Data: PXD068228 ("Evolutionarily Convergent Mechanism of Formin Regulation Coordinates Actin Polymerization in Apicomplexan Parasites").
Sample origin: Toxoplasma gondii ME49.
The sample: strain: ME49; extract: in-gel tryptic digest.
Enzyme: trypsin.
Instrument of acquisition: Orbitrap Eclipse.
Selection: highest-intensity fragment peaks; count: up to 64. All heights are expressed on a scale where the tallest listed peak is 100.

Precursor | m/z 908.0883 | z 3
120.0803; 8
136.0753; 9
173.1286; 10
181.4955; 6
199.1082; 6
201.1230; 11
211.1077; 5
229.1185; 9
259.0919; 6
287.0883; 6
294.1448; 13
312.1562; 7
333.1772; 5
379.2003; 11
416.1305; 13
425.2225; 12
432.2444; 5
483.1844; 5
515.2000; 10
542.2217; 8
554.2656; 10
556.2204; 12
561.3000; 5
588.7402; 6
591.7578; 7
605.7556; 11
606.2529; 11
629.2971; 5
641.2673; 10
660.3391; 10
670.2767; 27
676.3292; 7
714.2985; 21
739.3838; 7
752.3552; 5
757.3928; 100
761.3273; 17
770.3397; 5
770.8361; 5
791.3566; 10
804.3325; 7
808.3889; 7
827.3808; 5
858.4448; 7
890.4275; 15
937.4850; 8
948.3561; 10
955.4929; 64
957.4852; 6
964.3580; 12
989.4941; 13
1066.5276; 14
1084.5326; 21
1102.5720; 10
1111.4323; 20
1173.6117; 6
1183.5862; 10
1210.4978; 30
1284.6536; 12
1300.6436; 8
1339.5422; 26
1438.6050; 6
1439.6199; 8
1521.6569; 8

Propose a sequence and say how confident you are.
YPNHEYC[Carbamidomethyl]FVEVTVEPTPPMVEGK (confidence 0.99)

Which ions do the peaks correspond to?
120.0803 [F immonium], 136.0753 [Y immonium], 173.1286 [internal VT-CO], 199.1082 [internal PT], 201.1230 [internal VT], 211.1077 [internal VE-H2O], 229.1185 [internal VE], 333.1772 [y3+], 379.2003 [y7++], 425.2225 [internal PPMV], 432.2444 [y4+], 554.2656 [internal PPMVE], 556.2204 [b8++], 605.7556 [b9++], 606.2529 [b9++ isotope], 641.2673 [b5+], 660.3391 [y6+], 670.2767 [b10++], 739.3838 [y7-H2O+], 757.3928 [y7+], 761.3273 [b12-H2O++], 770.3397 [b12++], 770.8361 [b12++ isotope], 804.3325 [b6+], 858.4448 [y8+], 937.4850 [y9-H2O+], 955.4929 [y9+], 964.3580 [b7+], 1066.5276 [y10-H2O+], 1084.5326 [y10+], 1111.4323 [b8+], 1210.4978 [b9+], 1284.6536 [y12+], 1339.5422 [b10+], 1438.6050 [b11+], 1439.6199 [b11+ isotope], 1521.6569 [b12-H2O+]

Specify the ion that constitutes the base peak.
That's y7+ at m/z 757.3928, in other words the last 7 residues (PPMVEGK), charge 1+.

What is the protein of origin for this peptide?
SAG-related sequence SRS57 (SRS57, A0A125YY85), residues 186 to 208.